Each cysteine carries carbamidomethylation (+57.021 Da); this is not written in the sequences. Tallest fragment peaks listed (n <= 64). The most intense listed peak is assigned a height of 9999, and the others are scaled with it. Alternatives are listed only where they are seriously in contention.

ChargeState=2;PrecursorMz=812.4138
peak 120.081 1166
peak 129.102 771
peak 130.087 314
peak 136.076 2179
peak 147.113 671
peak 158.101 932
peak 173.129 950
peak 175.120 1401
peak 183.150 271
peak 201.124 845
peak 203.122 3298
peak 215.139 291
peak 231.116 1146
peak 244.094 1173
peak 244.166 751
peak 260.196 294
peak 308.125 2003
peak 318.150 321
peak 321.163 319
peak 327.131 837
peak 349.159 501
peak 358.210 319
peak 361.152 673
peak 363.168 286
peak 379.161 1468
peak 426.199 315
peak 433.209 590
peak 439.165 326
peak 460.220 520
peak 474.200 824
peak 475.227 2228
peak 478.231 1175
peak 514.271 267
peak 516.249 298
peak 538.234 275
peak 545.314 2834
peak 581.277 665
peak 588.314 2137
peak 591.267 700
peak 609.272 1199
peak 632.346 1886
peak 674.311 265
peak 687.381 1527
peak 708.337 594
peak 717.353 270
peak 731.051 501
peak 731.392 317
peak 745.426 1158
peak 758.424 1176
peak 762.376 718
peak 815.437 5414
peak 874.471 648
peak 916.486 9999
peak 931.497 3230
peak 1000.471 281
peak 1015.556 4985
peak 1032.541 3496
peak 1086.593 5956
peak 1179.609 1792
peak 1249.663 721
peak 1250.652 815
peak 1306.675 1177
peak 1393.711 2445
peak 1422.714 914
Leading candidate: MVSGYAVTGAVLGQDR, 0.99
Mods: none | Elemental formula: C69H114N20O23S | Precursor mass error: +2.7 ppm | Intensity explained: 63% | Bonds covered: 12 of 15 | Protein match: Spermatogenesis-associated protein 20 (SPATA20, Q8TB22) | Position in protein: 512-527 | Measured neutral mass: 1622.813 Da | Order not fixed by the main ion series: M1-V2, G13-D15
Ion assignments:
136.076 imm(Y)
173.129 VT-CO internal
175.120 y1+
201.124 VT internal
203.122 a2+
231.116 b2+
244.094 QD internal
308.125 SGY internal
318.150 b3+
379.161 SGYA internal
475.227 y4+
538.234 b5+
581.277 a6+
588.314 y5+
609.272 b6+
687.381 y6+
708.337 b7+
758.424 y7+
815.437 y8+
916.486 y9+
1015.556 y10+
1086.593 y11+
1249.663 y12+
1306.675 y13+
1393.711 y14+

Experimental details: Biological source: Homo sapiens. Frag. method: HCD.